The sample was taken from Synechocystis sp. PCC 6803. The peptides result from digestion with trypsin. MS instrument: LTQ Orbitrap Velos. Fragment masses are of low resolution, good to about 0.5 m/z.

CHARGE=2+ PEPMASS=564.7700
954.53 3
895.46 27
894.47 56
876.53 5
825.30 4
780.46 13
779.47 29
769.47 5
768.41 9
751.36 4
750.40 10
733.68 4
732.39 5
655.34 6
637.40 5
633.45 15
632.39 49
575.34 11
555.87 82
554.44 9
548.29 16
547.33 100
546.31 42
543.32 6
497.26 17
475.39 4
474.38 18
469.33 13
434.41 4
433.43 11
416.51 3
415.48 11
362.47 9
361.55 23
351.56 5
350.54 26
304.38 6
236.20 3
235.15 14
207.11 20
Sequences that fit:
1. SFDFGTIGER 99%
Mods: none | Molecular formula: C50H73N13O17 | Precursor error: +0.6 ppm | Matched intensity: 61% | Bond coverage: 8 of 9 | Neutral mass: 1127.525 Da | Cleavage: one end was not made by the enzyme
Ions assigned:
207.11  a2
235.15  b2
304.38  y2
469.33  a4
474.38  y4
475.39  y4 M+1
497.26  b4
555.87  p-H2O 2+
575.34  y5
632.39  y6
633.45  y6 M+1
637.40  b6-H2O
655.34  b6
750.40  b7-H2O
751.36  b7-H2O M+1
768.41  b7
769.47  b7 M+1
779.47  y7
780.46  y7 M+1
825.30  b8
876.53  y8-H2O
894.47  y8
895.46  y8 M+1
954.53  b9